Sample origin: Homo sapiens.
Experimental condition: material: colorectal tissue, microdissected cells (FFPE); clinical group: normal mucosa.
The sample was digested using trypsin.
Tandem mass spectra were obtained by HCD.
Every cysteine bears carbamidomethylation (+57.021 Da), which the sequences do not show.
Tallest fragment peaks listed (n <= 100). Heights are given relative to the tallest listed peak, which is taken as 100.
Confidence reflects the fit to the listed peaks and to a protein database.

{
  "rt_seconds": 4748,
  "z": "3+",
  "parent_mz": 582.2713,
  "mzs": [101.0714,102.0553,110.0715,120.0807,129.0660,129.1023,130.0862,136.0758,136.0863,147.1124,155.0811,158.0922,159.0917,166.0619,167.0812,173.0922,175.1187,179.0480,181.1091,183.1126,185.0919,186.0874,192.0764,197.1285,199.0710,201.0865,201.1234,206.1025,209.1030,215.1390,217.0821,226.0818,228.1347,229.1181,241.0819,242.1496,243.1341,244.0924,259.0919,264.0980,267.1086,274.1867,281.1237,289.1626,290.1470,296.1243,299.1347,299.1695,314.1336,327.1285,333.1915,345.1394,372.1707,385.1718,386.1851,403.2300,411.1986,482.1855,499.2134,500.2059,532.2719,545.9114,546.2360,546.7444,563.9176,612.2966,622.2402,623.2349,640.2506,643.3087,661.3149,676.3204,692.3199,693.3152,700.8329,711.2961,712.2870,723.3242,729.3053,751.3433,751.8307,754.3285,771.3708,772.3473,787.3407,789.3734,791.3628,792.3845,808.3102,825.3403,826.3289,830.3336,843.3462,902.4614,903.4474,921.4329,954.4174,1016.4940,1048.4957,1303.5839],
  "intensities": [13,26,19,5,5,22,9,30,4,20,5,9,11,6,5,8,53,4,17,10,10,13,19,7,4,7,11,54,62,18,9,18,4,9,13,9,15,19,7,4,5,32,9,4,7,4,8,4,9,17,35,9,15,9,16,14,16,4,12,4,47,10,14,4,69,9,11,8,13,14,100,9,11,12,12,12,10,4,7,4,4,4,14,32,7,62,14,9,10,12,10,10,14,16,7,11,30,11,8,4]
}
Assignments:
  175.1187 y1+ +R
  274.1867 y2+ +V
  403.2300 y3+ +E
  532.2719 y4+ +E
  661.3149 y5+ +E
  789.3734 y6+ +Q
  902.4614 y7+ +L
  1016.4940 y8+ +N
  700.8329 y12++
  244.0924 b2+ +EN
  345.1394 b3+ +T
  729.3053 b7+
  843.3462 b8+ +N
  158.0922 y1-NH3+
  643.3087 y5-H2O+
  772.3473 y6-NH3+
  386.1851 y6-H2O++
  692.3199 y12-NH3++
  226.0818 b2-H2O+
  327.1285 b3-H2O+
  640.2506 b6-H2O+
  711.2961 b7-H2O+
  825.3403 b8-H2O+
  102.0553 a1+
  167.0812 internal PS-H2O
  173.0922 internal EA-CO
  185.0919 internal PS
  186.0874 internal AN
  199.0710 internal SE-H2O
  201.0865 internal EA
  201.1234 internal EV-CO
  217.0821 internal SE
  228.1347 internal NL
  229.1181 internal EV
  241.0819 internal EE-H2O
  242.1496 internal LQ
  259.0919 internal EE
  296.1243 internal PSE-H2O
  299.1695 internal ANL
  314.1336 internal PSE
  385.1718 internal PSEA
  499.2134 internal PSEAN
  612.2966 internal PSEANL
  101.0714 Q immonium
Likeliest peptide: ENTPSEANLQEEEVR
Conf.: secure
PTMs: none
Intensity explained: 50%
Bond coverage: 10 of 14
Source protein: RNA-binding protein with multiple splicing (RBPMS, Q93062)
Protein positions: 10-24
Residues the ladder does not order: E1-N2, P4-A7